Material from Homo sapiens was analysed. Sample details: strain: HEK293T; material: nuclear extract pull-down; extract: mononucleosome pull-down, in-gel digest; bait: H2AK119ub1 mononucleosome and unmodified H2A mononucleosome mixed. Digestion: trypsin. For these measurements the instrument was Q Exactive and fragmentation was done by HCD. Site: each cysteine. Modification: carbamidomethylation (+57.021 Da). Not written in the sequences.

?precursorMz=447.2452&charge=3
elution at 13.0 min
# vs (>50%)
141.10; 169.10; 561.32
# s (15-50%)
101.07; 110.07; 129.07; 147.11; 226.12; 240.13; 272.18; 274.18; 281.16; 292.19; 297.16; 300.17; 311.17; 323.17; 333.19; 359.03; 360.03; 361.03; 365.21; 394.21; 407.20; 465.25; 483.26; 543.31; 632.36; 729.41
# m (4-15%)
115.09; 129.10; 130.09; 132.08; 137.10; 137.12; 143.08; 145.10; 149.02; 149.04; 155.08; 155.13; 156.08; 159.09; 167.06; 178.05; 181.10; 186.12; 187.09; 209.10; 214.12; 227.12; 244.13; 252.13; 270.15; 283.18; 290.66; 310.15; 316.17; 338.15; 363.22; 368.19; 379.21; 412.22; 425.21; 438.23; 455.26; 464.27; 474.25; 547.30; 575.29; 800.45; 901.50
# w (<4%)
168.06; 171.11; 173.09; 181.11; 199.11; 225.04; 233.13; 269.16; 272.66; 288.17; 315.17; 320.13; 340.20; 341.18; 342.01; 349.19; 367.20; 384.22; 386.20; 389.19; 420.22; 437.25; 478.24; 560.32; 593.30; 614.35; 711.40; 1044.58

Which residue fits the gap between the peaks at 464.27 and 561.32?
Observed difference: 97.05. Matching residue: proline (P). Residue mass: 97.05.

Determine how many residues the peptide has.
Residue count: 15.

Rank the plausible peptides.
GAPAAATAPAPTAHK(+8), probability 0.99

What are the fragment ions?
a2 = 101.07; imm(H) = 110.07; b2 = 129.07; y1-H2O = 137.12; y1 = 155.13; internal-AAA = 214.12; b3 = 226.12; internal-APA = 240.13; internal-AAT = 244.13; internal-TAP-H2O = 252.13; a4 = 269.16; internal-TAP = 270.15; y2-H2O = 274.18; y5++ = 281.16; y2 = 292.19; b4 = 297.16; internal-TAH = 310.15; internal-APAA = 311.17; a5 = 340.20; internal-ATAP = 341.18; y3 = 363.22; y7++ = 365.21; internal-PAPT = 367.20; b5 = 368.19; internal-PTAH = 407.20; internal-PAAAT = 412.22; y4 = 464.27; internal-PAAATA = 483.26; y5-H2O = 543.31; y5 = 561.32; internal-PAPTAH = 575.29; b14++ = 593.30; y6-H2O = 614.35; y6 = 632.36; y7-H2O = 711.40; y7 = 729.41; y8 = 800.45; y9 = 901.50

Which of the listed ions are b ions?
b2, b3, b4, b5 and b14.